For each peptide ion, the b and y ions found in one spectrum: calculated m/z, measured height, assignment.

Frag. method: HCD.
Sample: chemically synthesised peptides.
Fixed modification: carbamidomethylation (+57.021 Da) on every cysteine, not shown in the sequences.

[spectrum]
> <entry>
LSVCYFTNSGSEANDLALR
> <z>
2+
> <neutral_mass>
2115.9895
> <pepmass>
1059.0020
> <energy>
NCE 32
Ion m/z	relative abundance	Ion
175.119	40.0	y1
201.123	19.0	b2
288.203	18.0	y2
300.192	10.0	b3
359.240	28.0	y3
472.324	69.0	y4
587.351	15.0	y5
701.394	15.0	y6
770.354	8.0	b6
772.431	35.0	y7
901.474	18.0	y8
988.506	20.0	y9
1045.527	83.0	y10
1132.559	71.0	y11
1246.602	82.0	y12
1347.650	100.0	y13
1494.718	70.0	y14
1657.782	32.0	y15
1817.812	13.0	y16

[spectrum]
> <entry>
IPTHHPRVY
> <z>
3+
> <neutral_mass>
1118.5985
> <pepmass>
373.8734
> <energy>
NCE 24
Ion m/z	relative abundance	Ion
267.655	1.0	y4(2+)
336.185	22.0	y5(2+)
404.714	7.0	y6(2+)
455.238	9.0	y7(2+)
503.764	100.0	y8(2+)
534.303	10.0	y4
671.362	6.0	y5

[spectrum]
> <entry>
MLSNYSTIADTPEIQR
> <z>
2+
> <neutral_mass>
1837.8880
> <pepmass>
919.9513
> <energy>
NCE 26
Ion m/z	relative abundance	Ion
175.119	5.0	y1
245.132	11.0	b2
303.178	9.0	y2
332.164	4.0	b3
416.262	5.0	y3
446.207	7.0	b4
545.304	2.0	y4
609.270	22.0	b5
642.357	44.0	y5
696.302	6.0	b6
743.405	35.0	y6
797.350	6.0	b7
797.889	4.0	y14(2+)
854.431	2.0	y15(2+)
858.432	42.0	y7
910.434	9.0	b8
929.469	100.0	y8
981.471	4.0	b9
1042.553	33.0	y9
1096.498	4.0	b10
1143.600	30.0	y10
1197.546	5.0	b11
1230.632	47.0	y11
1393.696	9.0	y12
1507.739	3.0	y13
1594.771	4.0	y14

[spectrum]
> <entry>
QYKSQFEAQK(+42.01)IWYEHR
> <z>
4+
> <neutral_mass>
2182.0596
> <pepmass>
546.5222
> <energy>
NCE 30
Ion m/z	relative abundance	Ion
156.593	2.0	y2(2+)
175.119	13.0	y1
292.129	3.0	b2
302.646	4.0	y4(2+)
312.178	25.0	y2
395.685	14.0	y5(2+)
401.209	1.0	y8(3+)
424.888	1.0	y9(3+)
427.547	3.0	b10(3+)
441.220	28.0	y3
452.227	4.0	y6(2+)
456.217	2.0	b7(2+)
491.735	4.0	b8(2+)
507.256	7.0	b4
537.280	14.0	y7(2+)
555.764	24.0	b9(2+)
601.309	7.0	y8(2+)
604.284	62.0	y4
635.315	1.0	b5
636.828	33.0	y9(2+)
640.817	5.0	b10(2+)
685.674	3.0	y15(3+)
701.349	12.0	y10(2+)
774.883	3.0	y11(2+)
782.383	2.0	b6
790.363	100.0	y5
882.429	2.0	y13(2+)
903.447	29.0	y6
982.463	3.0	b8
1073.553	9.0	y7
1110.521	8.0	b9

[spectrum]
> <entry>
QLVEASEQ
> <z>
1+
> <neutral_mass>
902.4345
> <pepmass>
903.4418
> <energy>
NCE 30
Ion m/z	relative abundance	Ion
147.076	51.0	y1
242.150	100.0	b2
276.119	16.0	y2
341.218	39.0	b3
363.151	20.0	y3
434.188	18.0	y4
470.261	16.0	b4
541.298	29.0	b5
563.231	18.0	y5
628.330	16.0	b6
757.373	8.0	b7

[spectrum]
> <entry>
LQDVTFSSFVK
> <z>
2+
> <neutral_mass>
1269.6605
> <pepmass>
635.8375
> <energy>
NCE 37
Ion m/z	relative abundance	Ion
147.113	46.0	y1
242.150	100.0	b2
246.181	47.0	y2
357.177	94.0	b3
393.250	40.0	y3
456.245	2.0	b4
480.282	46.0	y4
567.314	64.0	y5
714.382	38.0	y6
815.430	53.0	y7
914.498	20.0	y8
1029.525	47.0	y9
1157.584	3.0	y10

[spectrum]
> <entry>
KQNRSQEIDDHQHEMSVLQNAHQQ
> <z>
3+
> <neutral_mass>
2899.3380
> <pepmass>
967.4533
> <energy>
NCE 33
Ion m/z	relative abundance	Ion
147.076	20.5	y1
275.135	28.2	y2
412.194	97.4	y3
597.274	35.9	y5
676.321	41.0	b11(2+)
740.350	97.4	b12(2+)
808.880	64.1	b13(2+)
838.417	25.6	y7
843.892	20.5	y14(2+)
871.438	41.0	b7
873.401	100.0	b14(2+)
938.921	59.0	b15(2+)
958.919	17.9	y16(2+)
982.437	59.0	b16(2+)
1024.517	23.1	y9
1031.972	53.9	b17(2+)
1088.514	64.1	b18(2+)
1099.549	84.6	b9
1152.543	33.3	b19(2+)
1155.557	35.9	y10
1209.564	41.0	b20(2+)
1214.576	89.7	b10
1245.083	46.1	b21(2+)
1351.635	23.1	b11

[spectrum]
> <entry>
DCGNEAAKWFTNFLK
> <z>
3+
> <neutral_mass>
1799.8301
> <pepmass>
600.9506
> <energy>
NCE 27
Ion m/z	relative abundance	Ion
147.113	4.0	y1
260.197	2.0	y2
276.065	17.0	b2
385.216	1.0	y6(2+)
478.255	2.0	y7(2+)
516.714	1.0	b9(2+)
521.308	2.0	y4
542.303	3.0	y8(2+)
576.172	2.0	b5
577.821	4.0	y9(2+)
613.340	7.0	y10(2+)
622.356	9.0	y5
647.209	1.0	b6
677.861	6.0	y11(2+)
718.246	2.0	b7
734.883	9.0	y12(2+)
763.394	100.0	y13(2+)
769.424	9.0	y6
843.409	2.0	y14(2+)
846.341	1.0	b8
955.504	8.0	y7
1083.599	1.0	y8
1154.636	1.0	y9

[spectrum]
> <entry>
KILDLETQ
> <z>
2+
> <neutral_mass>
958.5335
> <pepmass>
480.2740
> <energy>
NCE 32
Ion m/z	relative abundance	Ion
147.076	100.0	y1
242.186	6.0	b2
248.124	71.0	y2
355.270	13.0	b3
470.297	19.0	b4
583.381	18.0	b5
712.424	26.0	b6
813.472	9.0	b7

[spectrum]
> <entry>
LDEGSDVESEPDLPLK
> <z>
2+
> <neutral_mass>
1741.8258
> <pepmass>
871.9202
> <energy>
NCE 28
Ion m/z	relative abundance	Ion
147.113	16.0	y1
229.118	42.0	b2
260.197	6.0	y2
357.250	100.0	y3
358.161	13.0	b3
415.182	4.0	b4
470.334	42.0	y4
502.214	5.0	b5
617.241	20.0	b6
682.413	89.0	y6
716.310	14.0	b7
757.865	5.0	y14(2+)
811.456	19.0	y7
845.352	9.0	b8
898.488	70.0	y8
1027.531	92.0	y9
1126.599	34.0	y10
1241.626	34.0	y11
1328.658	18.0	y12
1385.679	27.0	y13
1514.722	7.0	y14
1629.749	4.0	y15

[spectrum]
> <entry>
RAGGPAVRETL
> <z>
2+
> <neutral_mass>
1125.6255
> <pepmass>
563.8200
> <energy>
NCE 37
Ion m/z	relative abundance	Ion
132.102	24.0	y1
228.146	6.0	b2
233.150	30.0	y2
285.167	5.0	b3
305.177	11.0	b7(2+)
342.188	25.0	b4
383.228	54.0	b8(2+)
393.229	9.0	y7(2+)
439.241	26.0	b5
447.749	39.0	b9(2+)
498.273	34.0	b10(2+)
510.278	100.0	b6
518.293	6.0	y4
609.347	76.0	b7
617.362	7.0	y5
785.452	23.0	y7
842.473	14.0	y8
899.495	64.0	y9
970.532	86.0	y10

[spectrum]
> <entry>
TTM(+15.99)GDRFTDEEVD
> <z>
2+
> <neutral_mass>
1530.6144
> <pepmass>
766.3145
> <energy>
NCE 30
Ion m/z	relative abundance	Ion
134.045	14.0	y1
203.103	23.0	b2
233.113	48.0	y2
521.219	17.0	b9(2+)
585.740	43.0	b10(2+)
650.262	46.0	b11(2+)
678.288	6.0	b6
825.356	10.0	b7
926.404	17.0	b8
1041.431	19.0	b9
1170.473	38.0	b10
1182.491	9.0	y10
1299.516	100.0	b11
1329.526	10.0	y11

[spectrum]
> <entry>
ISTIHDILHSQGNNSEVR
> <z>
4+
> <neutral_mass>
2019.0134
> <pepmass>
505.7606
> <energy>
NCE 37
Ion m/z	relative abundance	Ion
175.119	51.0	y1
201.123	25.0	b2
245.635	3.0	y4(2+)
274.187	100.0	y2
302.171	5.0	b3
403.230	53.0	y3
490.262	42.0	y4
515.788	4.0	b9(2+)
535.929	23.0	y14(3+)
559.304	4.0	b10(2+)
564.263	19.0	y10(2+)
604.305	18.0	y5
620.805	4.0	y11(2+)
623.333	5.0	b11(2+)
636.317	8.0	y17(3+)
651.844	4.0	b12(2+)
667.341	30.0	b6
677.347	6.0	y12(2+)
708.865	10.0	b13(2+)
718.348	12.0	y6
734.861	13.0	y13(2+)
775.369	41.0	y7
780.425	25.0	b7
803.390	23.0	y14(2+)
893.509	5.0	b8
903.428	15.0	y8
990.460	37.0	y9
1127.519	14.0	y10
1240.603	5.0	y11